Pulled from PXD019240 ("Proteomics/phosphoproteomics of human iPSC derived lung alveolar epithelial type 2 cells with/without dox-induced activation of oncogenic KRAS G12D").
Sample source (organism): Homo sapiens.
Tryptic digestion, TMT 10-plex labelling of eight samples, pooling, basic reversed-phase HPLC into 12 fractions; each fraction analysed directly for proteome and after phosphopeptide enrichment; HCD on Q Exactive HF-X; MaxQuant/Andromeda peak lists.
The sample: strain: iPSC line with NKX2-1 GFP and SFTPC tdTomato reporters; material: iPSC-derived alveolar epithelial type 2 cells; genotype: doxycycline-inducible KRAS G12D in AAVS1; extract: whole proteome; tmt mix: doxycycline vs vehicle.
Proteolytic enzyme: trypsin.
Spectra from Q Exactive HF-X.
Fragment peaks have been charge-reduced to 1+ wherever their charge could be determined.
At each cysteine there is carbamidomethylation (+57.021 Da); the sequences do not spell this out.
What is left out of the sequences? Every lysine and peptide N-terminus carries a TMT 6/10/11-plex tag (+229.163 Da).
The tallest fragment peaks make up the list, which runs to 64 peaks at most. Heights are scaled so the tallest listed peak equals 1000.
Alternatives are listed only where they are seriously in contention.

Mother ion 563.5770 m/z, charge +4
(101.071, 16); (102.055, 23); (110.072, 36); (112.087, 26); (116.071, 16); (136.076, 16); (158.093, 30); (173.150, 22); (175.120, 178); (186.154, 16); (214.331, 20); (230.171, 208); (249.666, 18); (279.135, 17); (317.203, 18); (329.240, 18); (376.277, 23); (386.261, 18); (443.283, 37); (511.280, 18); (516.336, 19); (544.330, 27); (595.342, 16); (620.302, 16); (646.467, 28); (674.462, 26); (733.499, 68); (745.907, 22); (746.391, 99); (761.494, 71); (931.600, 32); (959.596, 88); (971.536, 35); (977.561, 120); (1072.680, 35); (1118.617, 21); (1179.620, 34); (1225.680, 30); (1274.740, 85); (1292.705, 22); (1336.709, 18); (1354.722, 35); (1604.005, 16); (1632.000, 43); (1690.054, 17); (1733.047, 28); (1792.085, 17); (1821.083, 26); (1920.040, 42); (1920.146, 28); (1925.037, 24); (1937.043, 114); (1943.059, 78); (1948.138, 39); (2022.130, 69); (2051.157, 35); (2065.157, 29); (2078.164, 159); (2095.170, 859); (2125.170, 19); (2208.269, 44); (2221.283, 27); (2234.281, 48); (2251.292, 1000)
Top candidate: SKSPTISDKTSQER (almost certain, 99%)
Mods: only the fixed ones
Chemical formula: C87[13C]12H170N23[15N]3O32
Monoisotopic mass: 2250.2788 Da
Cleavages seen: 10 of 13
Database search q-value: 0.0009
Protein match: Zinc finger protein 609 (ZNF609, O15014)
Position in protein: 1311-1324
Observed mass: 2250.279 Da
Peak labels: {"101.071": "imm(Q)", "102.055": "imm(E)", "112.087": "imm(R-NH3)", "158.093": "y1-NH3", "175.120": "y1", "230.171": "whole tag", "317.203": "b1", "620.302": "y5", "646.467": "a2", "674.462": "b2", "733.499": "a3", "745.907": "y11++", "761.494": "b3", "931.600": "a5", "959.596": "b5", "977.561": "y6", "1072.680": "b6", "1179.620": "y8", "1274.740": "b8", "1292.705": "y9", "1604.005": "a9", "1632.000": "b9", "1733.047": "b10", "1920.146": "a12", "1948.138": "b12", "2251.292": "p"}